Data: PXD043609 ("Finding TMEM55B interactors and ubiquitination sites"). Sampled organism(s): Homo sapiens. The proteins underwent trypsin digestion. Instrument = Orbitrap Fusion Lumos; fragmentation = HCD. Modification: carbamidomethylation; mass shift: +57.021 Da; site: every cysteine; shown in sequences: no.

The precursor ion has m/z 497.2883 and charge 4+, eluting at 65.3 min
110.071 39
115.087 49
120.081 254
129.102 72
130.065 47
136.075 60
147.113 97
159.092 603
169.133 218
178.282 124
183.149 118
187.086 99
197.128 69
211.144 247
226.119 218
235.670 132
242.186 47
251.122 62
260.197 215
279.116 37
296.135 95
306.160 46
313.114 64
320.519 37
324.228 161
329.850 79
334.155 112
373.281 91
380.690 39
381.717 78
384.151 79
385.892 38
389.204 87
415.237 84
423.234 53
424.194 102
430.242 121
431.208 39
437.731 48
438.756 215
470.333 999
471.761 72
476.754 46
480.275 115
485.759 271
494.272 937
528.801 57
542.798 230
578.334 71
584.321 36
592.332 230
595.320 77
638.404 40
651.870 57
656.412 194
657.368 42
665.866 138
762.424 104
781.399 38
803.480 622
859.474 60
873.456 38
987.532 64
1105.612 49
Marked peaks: y(1) +K 147.113 | y(2) +L 260.197 | y(3) +L 373.281 | y(4) +P 470.333 | y(4)++ 235.670 | y(5) +W 656.412 | y(6) +F 803.480 | b(3) +SAH 296.135 | b(4) +Q 424.194 | b(7) +KPL 762.424 | b(7)++ 381.717 | b(8) +P 859.474 | b(8)++ 430.242 | b(9) +Q 987.532 | b(9)++ 494.272 | b(9)+++ 329.850 | b(10)++ +P 542.798 | b(11)++ +V 592.332 | b(12)++ +F 665.866 | y(1)-H2O 129.102 | y(2)-H2O 242.186 | b(9)-NH3++ 485.759 | int PV-CO 169.133 | int PL-CO 183.149 | int PV 197.128 | int PL 211.144 | int PQ 226.119 | int FW-CO 306.160 | int PLL 324.228 | int FW 334.155 | int FWP 431.208 | Imm-H 110.071 | Imm-F 120.081 | Imm-W 159.092
What it could be:
1. SAHQKPLPQPVFWPLLK (prob. 0.99)
Mods: none | Molecular formula: C97H148N24O21 | Calculated mass: 1985.1251 Da | Explained intensity: 78% | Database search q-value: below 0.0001 | Species: Homo sapiens | Residues whose order the peaks leave open: S1-H3, K5-L7